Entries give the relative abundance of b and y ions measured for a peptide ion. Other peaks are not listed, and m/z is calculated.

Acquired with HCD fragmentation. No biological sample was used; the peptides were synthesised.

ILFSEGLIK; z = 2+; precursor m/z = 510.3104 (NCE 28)
793.445;100 (y(7))
227.175;43 (b(2))
646.377;21 (y(6))
906.529;20 (y(8))
430.302;5 (y(4))
397.226;5 (y(7)++)
559.345;4 (y(5))
260.197;4 (y(2))
147.113;2 (y(1))
453.768;2 (y(8)++)
374.244;1 (b(3))
373.281;1 (y(3))
760.424;1 (b(7))
461.276;1 (b(4))

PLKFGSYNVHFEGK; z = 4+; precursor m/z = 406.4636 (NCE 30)
480.245;100 (y(4))
204.134;98 (y(2))
642.804;71 (y(11)++)
617.304;69 (y(5))
569.270;45 (y(10)++)
309.156;37 (y(5)++)
415.711;32 (y(7)++)
147.113;32 (y(1))
509.265;30 (y(13)+++)
471.570;28 (y(12)+++)
333.177;27 (y(3))
540.759;26 (y(9)++)
572.301;25 (b(10)++)
454.237;25 (b(8)++)
830.416;24 (y(7))
716.373;24 (y(6))
497.243;22 (y(8)++)
907.467;22 (b(8))
211.144;17 (b(2))
1137.532;15 (y(10))
473.907;15 (b(12)+++)
381.870;14 (b(10)+++)
503.771;14 (b(9)++)
358.690;12 (y(6)++)
339.239;10 (b(3))
993.479;10 (y(8))
492.914;10 (b(13)+++)
1080.511;10 (y(9))
706.852;9 (y(12)++)
430.893;9 (b(11)+++)
1006.536;7 (b(9))
486.307;7 (b(4))
240.626;6 (y(4)++)
397.216;6 (b(7)++)

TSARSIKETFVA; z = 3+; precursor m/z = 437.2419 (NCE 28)
561.301;100 (b(10)++)
616.341;46 (b(6))
437.243;44 (b(8)++)
487.767;26 (b(9)++)
744.436;17 (b(7))
873.479;16 (b(8))
189.123;15 (y(2))
189.087;13 (b(2))
610.835;10 (b(11)++)
416.225;7 (b(4))
604.835;6 (y(11)++)
372.722;5 (b(7)++)
503.257;4 (b(5))
974.527;2 (b(9))
525.801;2 (y(9)++)

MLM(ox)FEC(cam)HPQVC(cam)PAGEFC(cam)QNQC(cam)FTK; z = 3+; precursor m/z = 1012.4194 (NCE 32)
1085.450;100 (y(8))
797.361;78 (y(6))
1232.519;76 (y(9))
555.260;74 (y(4))
1586.673;73 (y(13))
392.167;67 (b(3))
1418.583;64 (y(11))
248.160;62 (y(2))
245.132;58 (b(2))
793.840;51 (y(13)++)
395.229;44 (y(3))
925.420;42 (y(7))
1289.548;38 (b(10))
965.368;37 (b(7))
147.113;37 (y(1))
683.318;28 (y(5))
1449.578;27 (b(11))
1361.561;26 (y(10))
1190.479;24 (b(9))
595.743;17 (b(9)++)
1746.703;16 (y(14))
668.278;16 (b(5))
1035.945;15 (y(17)++)
539.236;12 (b(4))
1322.545;12 (y(21)++)
616.763;11 (y(9)++)
1396.063;10 (y(22)++)
1489.620;10 (y(12))

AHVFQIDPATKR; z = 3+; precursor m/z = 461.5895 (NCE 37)
572.352;100 (y(5))
209.103;59 (b(2))
308.172;53 (b(3))
475.299;35 (y(4))
286.679;32 (y(5)++)
583.299;25 (b(5))
175.119;23 (y(1))
404.262;21 (y(3))
455.240;17 (b(4))
687.378;8 (y(6))
303.214;4 (y(2))
800.462;3 (y(7))
811.410;3 (b(7))
292.153;2 (b(5)++)
696.383;2 (b(6))
928.521;1 (y(8))
344.193;1 (y(6)++)
238.153;1 (y(4)++)
202.634;1 (y(3)++)
400.735;1 (y(7)++)

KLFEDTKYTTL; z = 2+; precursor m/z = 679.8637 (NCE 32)
1117.541;100 (y(9))
233.150;90 (y(2))
862.467;61 (b(7))
242.186;53 (b(2))
633.324;46 (b(5))
734.372;40 (b(6))
1025.530;39 (b(8))
970.473;39 (y(8))
1230.625;37 (y(10))
726.403;35 (y(6))
841.430;35 (y(7))
563.793;33 (b(9)++)
1126.578;32 (b(9))
389.255;29 (b(3))
625.356;28 (y(5))
614.316;23 (b(10)++)
518.297;22 (b(4))
334.197;16 (y(3))
313.181;15 (y(5)++)
132.102;15 (y(1))
513.269;13 (b(8)++)
497.261;7 (y(4))
559.274;6 (y(9)++)